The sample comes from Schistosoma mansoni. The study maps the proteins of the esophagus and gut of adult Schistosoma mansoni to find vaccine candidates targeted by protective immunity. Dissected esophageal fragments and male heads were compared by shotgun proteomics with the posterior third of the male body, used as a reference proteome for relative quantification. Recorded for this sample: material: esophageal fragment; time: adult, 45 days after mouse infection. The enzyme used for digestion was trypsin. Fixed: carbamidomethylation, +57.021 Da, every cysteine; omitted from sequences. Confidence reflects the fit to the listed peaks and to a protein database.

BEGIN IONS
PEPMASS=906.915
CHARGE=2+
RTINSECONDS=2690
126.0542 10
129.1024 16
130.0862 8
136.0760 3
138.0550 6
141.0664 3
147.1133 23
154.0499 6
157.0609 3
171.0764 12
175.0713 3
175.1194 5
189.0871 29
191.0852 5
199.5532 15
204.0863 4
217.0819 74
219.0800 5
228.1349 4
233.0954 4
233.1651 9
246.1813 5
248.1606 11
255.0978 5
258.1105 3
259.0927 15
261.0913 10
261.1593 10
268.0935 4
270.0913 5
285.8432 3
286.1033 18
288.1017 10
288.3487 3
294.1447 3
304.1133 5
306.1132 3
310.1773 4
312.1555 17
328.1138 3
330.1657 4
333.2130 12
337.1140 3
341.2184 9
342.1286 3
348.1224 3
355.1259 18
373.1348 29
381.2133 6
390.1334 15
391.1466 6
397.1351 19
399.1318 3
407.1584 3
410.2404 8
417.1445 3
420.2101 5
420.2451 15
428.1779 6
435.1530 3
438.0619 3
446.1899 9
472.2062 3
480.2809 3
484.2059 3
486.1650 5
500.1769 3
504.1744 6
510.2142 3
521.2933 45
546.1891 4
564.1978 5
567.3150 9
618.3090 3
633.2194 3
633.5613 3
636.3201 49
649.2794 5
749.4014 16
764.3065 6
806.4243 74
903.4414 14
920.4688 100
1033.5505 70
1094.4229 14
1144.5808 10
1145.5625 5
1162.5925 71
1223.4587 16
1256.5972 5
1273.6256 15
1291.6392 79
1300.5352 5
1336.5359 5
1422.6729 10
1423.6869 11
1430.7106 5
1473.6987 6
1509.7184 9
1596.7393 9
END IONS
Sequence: SESSMEELNGIDTSSVK
Probability correct: 99%
Elemental formula: C72H121N19O33S | Intensity explained: 74% | Bonds covered: 15 of 16 | Source protein: Mucin-5AC-like (G4VSD6) | Position in protein: 62-78 | Species: Schistosoma mansoni | Neutral mass: 1811.815 Da | Order not fixed by the main ion series: S1-E2
Fragment assignments:
y9: 920.4688
y12: 1291.6392
y8: 806.4243
b2: 217.0819
y11: 1162.5925
y10: 1033.5505
y6: 636.3201
y5: 521.2933
b4-H2O: 373.1348
a2: 189.0871
y1: 147.1133
b3-H2O: 286.1033
internal-IDT-H2O: 312.1555
y1-H2O: 129.1024
y7: 749.4014
internal-EE: 259.0927
y12-H2O: 1273.6256
internal-MEE: 390.1334
y4: 420.2451
y9-NH3: 903.4414
y3: 333.2130
y13 iso1: 1423.6869
internal-ME: 261.0913
internal-SSM-H2O: 288.1017
y13: 1422.6729
y11-H2O: 1144.5808
y15: 1596.7393
y14: 1509.7184
y1-NH3: 130.0862
b4: 391.1466
b5-H2O: 504.1744
b3: 304.1133
internal-SM-CO: 191.0852
y11-NH3: 1145.5625
internal-SM: 219.0800
y2: 246.1813
internal-ME-CO: 233.0954
internal-IDT: 330.1657
internal-LN: 228.1349
internal-SS-H2O: 157.0609
b6-H2O: 633.2194
y6-H2O: 618.3090
internal-SS: 175.0713
internal-SSM: 306.1132
internal-SME: 348.1224
internal-ESSM: 435.1530